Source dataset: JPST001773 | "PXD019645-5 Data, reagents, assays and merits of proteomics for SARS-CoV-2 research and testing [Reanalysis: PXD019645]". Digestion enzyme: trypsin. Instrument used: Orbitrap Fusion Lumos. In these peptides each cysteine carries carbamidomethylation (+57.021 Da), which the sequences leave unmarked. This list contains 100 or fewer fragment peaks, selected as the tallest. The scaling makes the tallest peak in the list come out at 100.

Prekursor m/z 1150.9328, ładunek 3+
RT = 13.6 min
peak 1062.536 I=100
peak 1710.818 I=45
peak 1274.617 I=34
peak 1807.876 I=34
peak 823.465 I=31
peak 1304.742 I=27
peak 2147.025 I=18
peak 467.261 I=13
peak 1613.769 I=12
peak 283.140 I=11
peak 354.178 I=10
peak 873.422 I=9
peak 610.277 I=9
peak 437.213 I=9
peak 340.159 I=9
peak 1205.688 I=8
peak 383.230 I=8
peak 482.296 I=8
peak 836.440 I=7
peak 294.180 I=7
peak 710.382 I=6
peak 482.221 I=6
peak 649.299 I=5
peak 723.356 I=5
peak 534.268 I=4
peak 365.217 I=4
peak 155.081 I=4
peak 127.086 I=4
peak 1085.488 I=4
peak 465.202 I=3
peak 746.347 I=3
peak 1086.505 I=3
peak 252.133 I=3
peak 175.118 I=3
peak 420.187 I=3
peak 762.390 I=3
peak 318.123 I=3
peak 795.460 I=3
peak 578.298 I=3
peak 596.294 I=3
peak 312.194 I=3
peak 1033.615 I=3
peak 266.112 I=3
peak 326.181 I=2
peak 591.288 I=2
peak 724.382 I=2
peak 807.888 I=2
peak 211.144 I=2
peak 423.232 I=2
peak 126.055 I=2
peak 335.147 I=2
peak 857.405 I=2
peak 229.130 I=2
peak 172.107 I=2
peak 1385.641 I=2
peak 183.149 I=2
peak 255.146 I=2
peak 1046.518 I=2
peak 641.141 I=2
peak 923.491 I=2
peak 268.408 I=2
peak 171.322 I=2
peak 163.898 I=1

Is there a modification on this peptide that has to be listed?
No.

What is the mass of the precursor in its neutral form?
The value is 3449.777 Da, the product of (m/z − 1.00728) and 3.

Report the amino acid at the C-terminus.
Arginine (R)

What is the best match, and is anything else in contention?
KVEPGQAIPLTAVPGQGPPPGGQPDPELLQFCR, probability 99%

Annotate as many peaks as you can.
{"127.086": "int. PG-CO", "155.081": "int. PG", "175.118": "y1", "211.144": "b2-NH3", "252.133": "int. GPP", "283.140": "int. PGQ", "318.123": "y2-NH3", "335.147": "y2", "340.159": "int. PGQG", "354.178": "int. PGQA", "383.230": "int. PLTA", "437.213": "int. PGQGP", "467.261": "int. PGQAI", "482.221": "y3", "482.296": "int. PLTAV", "534.268": "int. PGQGPP", "610.277": "y4", "710.382": "b7", "723.356": "y5", "823.465": "b8", "836.440": "y6", "1033.615": "b10", "1062.536": "y8", "1205.688": "b12", "1274.617": "y10", "1304.742": "b13", "1385.641": "y11-NH3", "1613.769": "y14", "1710.818": "y15", "1807.876": "y16", "2147.025": "y20"}

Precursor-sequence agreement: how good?
That is an error of 0.0 ppm, since the calculated m/z is 1150.9328.

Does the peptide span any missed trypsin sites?
1, namely after K1.